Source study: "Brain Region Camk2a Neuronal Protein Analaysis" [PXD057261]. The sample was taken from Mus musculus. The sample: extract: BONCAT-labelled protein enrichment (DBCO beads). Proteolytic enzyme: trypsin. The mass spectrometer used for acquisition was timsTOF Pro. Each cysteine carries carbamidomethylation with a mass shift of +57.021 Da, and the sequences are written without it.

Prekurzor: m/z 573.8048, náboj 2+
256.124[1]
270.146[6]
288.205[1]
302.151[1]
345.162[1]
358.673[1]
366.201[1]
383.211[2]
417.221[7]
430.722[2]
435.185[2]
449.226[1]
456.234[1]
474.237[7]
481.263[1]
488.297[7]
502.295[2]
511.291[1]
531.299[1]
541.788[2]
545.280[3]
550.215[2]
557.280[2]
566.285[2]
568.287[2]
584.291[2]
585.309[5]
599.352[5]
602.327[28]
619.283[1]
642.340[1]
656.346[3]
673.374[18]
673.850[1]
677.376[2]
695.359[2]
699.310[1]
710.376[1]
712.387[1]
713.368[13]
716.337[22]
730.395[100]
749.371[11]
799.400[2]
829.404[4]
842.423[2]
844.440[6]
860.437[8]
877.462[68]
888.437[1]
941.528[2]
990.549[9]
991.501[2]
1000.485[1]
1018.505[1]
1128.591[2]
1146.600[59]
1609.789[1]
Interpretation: (fo)-GALFGANANRK
Confidence: 90%
Chemical formula: C49H79N17O15
Bond coverage: 8 of 10
Observed mass: 1145.595 Da
Residues the ladder does not order: A8-R10
Peak labels:
- 488.297: y4
- 602.327: y5
- 673.374: y6
- 730.395: y7
- 877.462: y8
- 990.549: y9
- 531.299: y10^2+
- 270.146: b3
- 417.221: b4
- 474.237: b5
- 545.280: b6
- 1000.485: b10
- 585.309: y5-NH3
- 656.346: y6-NH3
- 713.368: y7-NH3
- 860.437: y8-NH3
- 430.722: y8-NH3^2+
- 1146.600: parent
- 456.234: internal NANR